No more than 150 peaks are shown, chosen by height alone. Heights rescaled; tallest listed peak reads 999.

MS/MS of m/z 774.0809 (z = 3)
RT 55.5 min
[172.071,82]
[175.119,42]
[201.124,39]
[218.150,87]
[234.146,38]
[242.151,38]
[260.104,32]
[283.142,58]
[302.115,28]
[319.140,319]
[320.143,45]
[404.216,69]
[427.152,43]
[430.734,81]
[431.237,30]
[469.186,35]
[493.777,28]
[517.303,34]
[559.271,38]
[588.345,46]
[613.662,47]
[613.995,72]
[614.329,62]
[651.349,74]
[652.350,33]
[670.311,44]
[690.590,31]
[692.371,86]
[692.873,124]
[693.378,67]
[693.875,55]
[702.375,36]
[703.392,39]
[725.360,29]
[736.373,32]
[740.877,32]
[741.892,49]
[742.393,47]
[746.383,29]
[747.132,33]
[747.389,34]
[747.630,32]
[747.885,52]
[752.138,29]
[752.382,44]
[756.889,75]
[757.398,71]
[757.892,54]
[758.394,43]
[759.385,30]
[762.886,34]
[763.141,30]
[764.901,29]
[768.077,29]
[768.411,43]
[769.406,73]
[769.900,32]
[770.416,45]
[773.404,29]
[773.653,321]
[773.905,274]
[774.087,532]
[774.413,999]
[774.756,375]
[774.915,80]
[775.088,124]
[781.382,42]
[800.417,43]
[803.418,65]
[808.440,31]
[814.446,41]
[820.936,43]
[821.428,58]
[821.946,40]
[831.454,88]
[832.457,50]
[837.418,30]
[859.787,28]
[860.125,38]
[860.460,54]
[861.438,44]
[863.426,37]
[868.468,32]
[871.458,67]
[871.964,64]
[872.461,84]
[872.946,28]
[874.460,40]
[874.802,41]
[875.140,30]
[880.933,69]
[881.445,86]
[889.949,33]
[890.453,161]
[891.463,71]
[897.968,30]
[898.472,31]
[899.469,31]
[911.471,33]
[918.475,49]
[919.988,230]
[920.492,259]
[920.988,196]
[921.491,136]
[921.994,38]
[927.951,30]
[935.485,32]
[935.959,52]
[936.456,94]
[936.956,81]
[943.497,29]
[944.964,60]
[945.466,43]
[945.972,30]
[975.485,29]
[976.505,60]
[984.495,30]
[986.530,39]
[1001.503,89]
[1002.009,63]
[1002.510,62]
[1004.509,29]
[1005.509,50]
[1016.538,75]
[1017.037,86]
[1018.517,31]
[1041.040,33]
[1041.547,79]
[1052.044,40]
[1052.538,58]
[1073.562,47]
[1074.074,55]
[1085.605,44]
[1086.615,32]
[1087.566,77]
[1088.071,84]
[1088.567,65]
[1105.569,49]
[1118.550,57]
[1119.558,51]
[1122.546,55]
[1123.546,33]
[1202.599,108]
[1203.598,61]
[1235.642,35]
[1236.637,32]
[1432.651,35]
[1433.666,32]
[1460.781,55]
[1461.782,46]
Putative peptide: LTSRQPVGFVIFDSRAGAEAAK [probable, 90%]
Formula: C103H166N30O31 | Monoisotopic mass: 2319.2335 Da | Intensity explained: 17% | Bond coverage: 8 of 21 | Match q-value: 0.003 | Source protein: RNA-binding protein with multiple splicing 2 (Rbpms2, Q8VC52) | Residues: 58-79 | Organism: Mus musculus | Neutral mass: 2319.221 Da | Order not fixed by the main ion series: L1-F9, S14-E19
Labelled peaks: 201.124 = y2-NH3+, 218.150 = y2+, 430.734 = y9++, 431.237 = y9++ isotope, 493.777 = b9++, 768.077 = precursor-H2O+++, 768.411 = precursor-H2O+++ isotope, 774.087 = precursor+++, 943.497 = b18-NH3++, 975.485 = y10+, 986.530 = b9+, 1016.538 = b19++, 1017.037 = b19++ isotope, 1052.044 = b20++, 1052.538 = b20++ isotope, 1085.605 = b10+, 1086.615 = b10+ isotope, 1087.566 = b21++, 1088.071 = b21++ isotope, 1088.567 = b21++ 2nd isotope, 1122.546 = y11+, 1123.546 = y11+ isotope, 1235.642 = y12+, 1236.637 = y12+ isotope, 1460.781 = b13+, 1461.782 = b13+ isotope

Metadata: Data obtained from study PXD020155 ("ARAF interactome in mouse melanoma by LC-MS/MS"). The sample was sourced from Mus musculus. Digested with trypsin. The measurements used Q Exactive HF-X as the mass spectrometer and HCD for fragmentation.